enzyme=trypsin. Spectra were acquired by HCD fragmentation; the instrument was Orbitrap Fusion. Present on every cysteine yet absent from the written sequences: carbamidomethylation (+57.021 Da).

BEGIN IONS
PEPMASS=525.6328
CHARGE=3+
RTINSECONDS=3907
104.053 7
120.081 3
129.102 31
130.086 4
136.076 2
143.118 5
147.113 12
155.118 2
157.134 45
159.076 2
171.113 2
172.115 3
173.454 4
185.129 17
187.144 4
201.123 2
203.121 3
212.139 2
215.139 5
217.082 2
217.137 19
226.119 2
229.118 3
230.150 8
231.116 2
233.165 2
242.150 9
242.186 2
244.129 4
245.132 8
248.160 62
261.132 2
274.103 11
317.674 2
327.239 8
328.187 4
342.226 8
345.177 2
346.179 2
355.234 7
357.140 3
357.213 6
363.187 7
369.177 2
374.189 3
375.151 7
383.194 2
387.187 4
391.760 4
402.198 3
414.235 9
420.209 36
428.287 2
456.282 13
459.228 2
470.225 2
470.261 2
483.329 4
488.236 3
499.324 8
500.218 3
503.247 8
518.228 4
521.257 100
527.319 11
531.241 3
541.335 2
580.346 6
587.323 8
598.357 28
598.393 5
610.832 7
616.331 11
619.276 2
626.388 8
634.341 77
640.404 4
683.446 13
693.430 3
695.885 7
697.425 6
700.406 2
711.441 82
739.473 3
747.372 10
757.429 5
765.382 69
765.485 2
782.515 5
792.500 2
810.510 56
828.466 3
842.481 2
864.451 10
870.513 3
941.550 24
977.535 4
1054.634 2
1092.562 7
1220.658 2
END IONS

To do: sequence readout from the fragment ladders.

The precursor ion (m/z 525.6328, charge 3+) has a neutral mass of 1573.877 Da.

y series, read from the C-terminus, beginning at water plus a proton (19.018):
y1 147.113: +128.095 = K
y2 248.160: +101.047 = T
y3 363.187: +115.027 = D
y4 420.209: +57.022 = G
y5 521.257: +101.048 = T
y6 634.341: +113.084 = L/I
y7 765.382: +131.041 = M
y8 864.451: +99.069 = V
y9 977.535: +113.084 = L/I
y10 1092.562: +115.027 = D
y11 1220.658: +128.096 = K
Intact peptide (MH+) less the final y ion: 354.23 = a gap of unknown composition

b ions in order from the N-terminus, measured from a proton (1.007):
b2 185.129: +184.122 = a gap that could be A + L/I
b3 242.150: +57.021 = G
b4 355.234: +113.084 = L/I
b5 483.329: +128.095 = K
b6 598.357: +115.028 = D
b7 711.441: +113.084 = L/I
b8 810.510: +99.069 = V
b9 941.550: +131.040 = M
b10 1054.634: +113.084 = L/I

What the steps support is {184.122}GLKDLVMLTGDTK; they leave the rest open. I and L are not distinguished.

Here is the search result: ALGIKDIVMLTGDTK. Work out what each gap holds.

184.122: AL, 184.121 by calculation
Total: 1573.875 Da calculated, 1573.877 Da from the precursor.

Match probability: 0.99
Peak annotations: y(5) = 521.257, b(7) = 711.441, y(6) = 634.341, y(7) = 765.382, y(2) = 248.160, b(8) = 810.510, a(2) = 157.134, y(4) = 420.209, y(1)-H2O = 129.102, b(6) = 598.357, b(9) = 941.550, int(ML-CO) = 217.137, b(2) = 185.129, int(KDIV) = 456.282, a(7) = 683.446, y(1) = 147.113, int(TGD) = 274.103, y(6)-H2O = 616.331, y(7)-H2O = 747.372, y(8) = 864.451, b(3) = 242.150, int(GIKD) = 414.235, a(4) = 327.239, y(2)-H2O = 230.150, int(ML) = 245.132, y(5)-H2O = 503.247, y(10) = 1092.562, int(TGDT) = 375.151, y(11)++ = 610.832, y(3) = 363.187, b(4) = 355.234, imm(M) = 104.053, y(13)++ = 695.885, int(IKD) = 357.213, b(6)-H2O = 580.346, int(LT) = 215.139, int(LG-CO) = 143.118, a(8) = 782.515, int(KD) = 244.129, int(LTGD) = 387.187, b(5) = 483.329, y(1)-NH3 = 130.086, int(DIV) = 328.187, y(9) = 977.535, int(LT-CO) = 187.144, b(7)-H2O = 693.430, int(VM-CO) = 203.121, y(4)-H2O = 402.198, y(7)-H2O++ = 374.189, int(DI) = 229.118, y(6)++ = 317.674, int(MLT) = 346.179, int(DT) = 217.082, y(3)-H2O = 345.177, int(VM) = 231.116, y(5)++ = 261.132, int(TG) = 159.076, y(7)++ = 383.194, int(DI-CO) = 201.123, b(8)-H2O = 792.500, int(DIVM) = 459.228, y(11) = 1220.658, int(IK) = 242.186, b(5)-H2O++ = 233.165, int(LG) = 171.113, b(10) = 1054.634